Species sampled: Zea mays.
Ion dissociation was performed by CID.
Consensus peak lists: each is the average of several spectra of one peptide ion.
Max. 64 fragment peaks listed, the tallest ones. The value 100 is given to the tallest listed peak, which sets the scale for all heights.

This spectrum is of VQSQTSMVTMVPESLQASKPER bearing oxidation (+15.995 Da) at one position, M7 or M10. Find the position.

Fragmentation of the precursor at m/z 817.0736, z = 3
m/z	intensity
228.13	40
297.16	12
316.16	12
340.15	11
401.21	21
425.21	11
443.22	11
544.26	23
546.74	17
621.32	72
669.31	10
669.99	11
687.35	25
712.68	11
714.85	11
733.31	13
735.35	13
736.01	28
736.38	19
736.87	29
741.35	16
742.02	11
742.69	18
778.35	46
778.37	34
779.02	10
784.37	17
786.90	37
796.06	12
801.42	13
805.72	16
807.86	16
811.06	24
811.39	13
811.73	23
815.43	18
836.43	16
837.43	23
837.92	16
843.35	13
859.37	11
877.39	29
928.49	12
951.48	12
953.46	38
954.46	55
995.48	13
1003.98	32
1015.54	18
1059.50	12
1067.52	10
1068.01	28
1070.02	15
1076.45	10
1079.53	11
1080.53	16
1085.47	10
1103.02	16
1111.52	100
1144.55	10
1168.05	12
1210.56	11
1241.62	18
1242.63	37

y13(2+) at 736.38, y14(2+) at 786.90 and b8 at 877.39 can be matched with the modification on M7, but not with it on M10. The modification is on M7: VQSQTSM(+15.99)VTMVPESLQASKPER.

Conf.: almost certain
Annotation: b2 at 228.13, y3 at 401.21, b4-H2O at 425.21, b4 at 443.22, b5 at 544.26, y11(2+) at 621.32, y6 at 687.35, y13(2+) at 736.38, y13(2+) isotope at 736.87, y20(3+) at 741.35, y14-NH3(2+) at 778.37, y14(2+) at 786.90, p-H2O(3+) at 811.06, p-NH3(3+) at 811.39, p-NH3(3+) isotope at 811.73, y7 at 815.43, y15(2+) at 836.43, b8-H2O at 859.37, b8 at 877.39, y8 at 928.49, y17(2+) at 953.46, y18-NH3(2+) at 995.48, y18(2+) at 1003.98, y9 at 1015.54, y19-NH3(2+) at 1059.50, y19(2+) at 1068.01, y20-CH4SO(2+) at 1079.53, y20-NH3(2+) at 1103.02, y20(2+) at 1111.52, b11-CH4SO at 1144.55, y11 at 1241.62